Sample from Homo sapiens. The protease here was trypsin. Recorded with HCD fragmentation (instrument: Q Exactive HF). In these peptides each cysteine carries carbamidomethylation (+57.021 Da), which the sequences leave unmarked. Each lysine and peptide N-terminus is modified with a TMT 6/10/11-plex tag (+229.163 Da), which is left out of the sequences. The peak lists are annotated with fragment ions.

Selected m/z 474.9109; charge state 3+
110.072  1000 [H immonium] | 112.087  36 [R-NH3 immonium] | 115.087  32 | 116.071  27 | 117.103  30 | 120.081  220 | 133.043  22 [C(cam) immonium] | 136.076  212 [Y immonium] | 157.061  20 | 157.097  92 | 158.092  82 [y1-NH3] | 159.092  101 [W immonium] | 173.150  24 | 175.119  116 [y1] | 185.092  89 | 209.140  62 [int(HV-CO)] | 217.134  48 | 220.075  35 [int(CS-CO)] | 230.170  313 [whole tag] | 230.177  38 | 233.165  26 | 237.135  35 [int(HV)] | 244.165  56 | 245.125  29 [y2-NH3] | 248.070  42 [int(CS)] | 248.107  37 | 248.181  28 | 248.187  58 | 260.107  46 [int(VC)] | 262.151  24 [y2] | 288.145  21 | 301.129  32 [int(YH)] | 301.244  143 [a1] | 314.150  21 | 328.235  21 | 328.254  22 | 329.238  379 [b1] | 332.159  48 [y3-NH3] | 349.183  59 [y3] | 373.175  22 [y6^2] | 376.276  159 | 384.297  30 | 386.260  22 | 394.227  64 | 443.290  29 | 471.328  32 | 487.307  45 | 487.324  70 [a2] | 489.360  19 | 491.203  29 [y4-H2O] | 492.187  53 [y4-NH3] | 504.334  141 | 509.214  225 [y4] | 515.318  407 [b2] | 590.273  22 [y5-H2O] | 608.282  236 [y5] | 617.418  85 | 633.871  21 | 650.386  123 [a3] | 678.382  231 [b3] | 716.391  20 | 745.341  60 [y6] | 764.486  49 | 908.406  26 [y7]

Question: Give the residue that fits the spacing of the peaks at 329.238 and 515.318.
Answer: That is a gap of 186.080, so it matches tryptophan (W) (residue mass 186.079).

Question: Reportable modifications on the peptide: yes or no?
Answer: None.

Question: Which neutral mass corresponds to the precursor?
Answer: In daltons, 1421.711, from (m/z − 1.00728) × 3.

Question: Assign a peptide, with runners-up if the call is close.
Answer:
1. VWYHVCSSR	almost certain

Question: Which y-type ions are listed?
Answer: y1, y2, y3, y4, y5, y6 and y7.